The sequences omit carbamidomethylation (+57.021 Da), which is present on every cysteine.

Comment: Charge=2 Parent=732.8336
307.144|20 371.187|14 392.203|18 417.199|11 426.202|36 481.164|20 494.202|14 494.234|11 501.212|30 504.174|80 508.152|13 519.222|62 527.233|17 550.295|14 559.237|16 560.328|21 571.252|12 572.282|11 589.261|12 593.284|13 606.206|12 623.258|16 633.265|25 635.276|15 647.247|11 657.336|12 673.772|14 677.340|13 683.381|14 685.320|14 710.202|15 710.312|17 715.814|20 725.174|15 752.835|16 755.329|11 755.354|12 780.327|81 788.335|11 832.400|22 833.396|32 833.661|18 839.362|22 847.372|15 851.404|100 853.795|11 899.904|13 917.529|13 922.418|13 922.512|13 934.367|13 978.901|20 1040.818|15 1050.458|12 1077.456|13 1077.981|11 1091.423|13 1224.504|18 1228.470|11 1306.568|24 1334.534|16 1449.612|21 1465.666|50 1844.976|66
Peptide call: LQEQWFNPDCK (confidence 99%)
Calculated mass: 1463.6503 Da
Error: +1.6 ppm
Intensity explained: 23%
Bonds covered: 5 of 10
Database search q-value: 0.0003
Residues the ladder does not order: L1-E3, Q4-W5, P8-D9, C10-K11
Annotated peaks:
m/z 307.144: y2
m/z 371.187: b3
m/z 501.212: y4-H2O
m/z 519.222: y4
m/z 633.265: y5
m/z 657.336: a5
m/z 685.320: b5
m/z 780.327: y6
m/z 832.400: b6
m/z 1077.456: y8-NH3
m/z 1334.534: y10-NH3

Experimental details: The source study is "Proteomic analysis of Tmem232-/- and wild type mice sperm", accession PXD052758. Sample source (organism): Mus musculus. Recorded for this sample: material: sperm from caudal epididymis; time: 8 weeks old; multiplexed genotypes: Tmem232 knockout and wild type. For digestion, trypsin was used. Instrument | timsTOF Pro. The software merged each recognised isotope cluster into one peak at charge 1.